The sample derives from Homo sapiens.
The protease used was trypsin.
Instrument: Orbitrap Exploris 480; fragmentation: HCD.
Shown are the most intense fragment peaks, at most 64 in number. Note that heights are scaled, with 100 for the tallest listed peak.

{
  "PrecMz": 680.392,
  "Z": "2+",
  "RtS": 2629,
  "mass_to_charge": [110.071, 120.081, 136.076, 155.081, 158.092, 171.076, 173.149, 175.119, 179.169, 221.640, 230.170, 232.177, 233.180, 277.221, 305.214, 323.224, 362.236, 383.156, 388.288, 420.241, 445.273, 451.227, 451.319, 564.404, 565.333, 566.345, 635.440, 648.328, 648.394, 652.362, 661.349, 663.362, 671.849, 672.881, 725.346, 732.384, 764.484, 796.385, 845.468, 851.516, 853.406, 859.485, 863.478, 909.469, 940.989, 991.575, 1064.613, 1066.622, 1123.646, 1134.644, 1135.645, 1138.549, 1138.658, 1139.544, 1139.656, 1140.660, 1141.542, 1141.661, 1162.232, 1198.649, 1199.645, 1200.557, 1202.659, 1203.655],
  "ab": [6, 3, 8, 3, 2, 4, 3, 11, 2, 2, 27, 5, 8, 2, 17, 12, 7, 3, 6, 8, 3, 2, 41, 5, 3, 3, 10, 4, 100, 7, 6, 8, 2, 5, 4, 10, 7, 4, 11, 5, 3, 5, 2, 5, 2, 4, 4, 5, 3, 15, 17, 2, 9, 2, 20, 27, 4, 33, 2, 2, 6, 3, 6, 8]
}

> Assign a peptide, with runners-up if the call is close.
[TMTpro]-GM[Oxidation]SEALK[TMTpro] (prob. 99%)

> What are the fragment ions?
305.214	intact tag
362.236	b1
445.273	b2-CH4SO
451.319	y1
564.404	y2
635.440	y3
648.394	p-CH4SO^2
661.349	b4-CH4SO
725.346	b4
732.384	b5-CH4SO
764.484	y4
796.385	b5
845.468	b6-CH4SO
851.516	y5
909.469	b6

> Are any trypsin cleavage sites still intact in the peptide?
There are none.

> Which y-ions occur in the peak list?
y1, y2, y3, y4 and y5.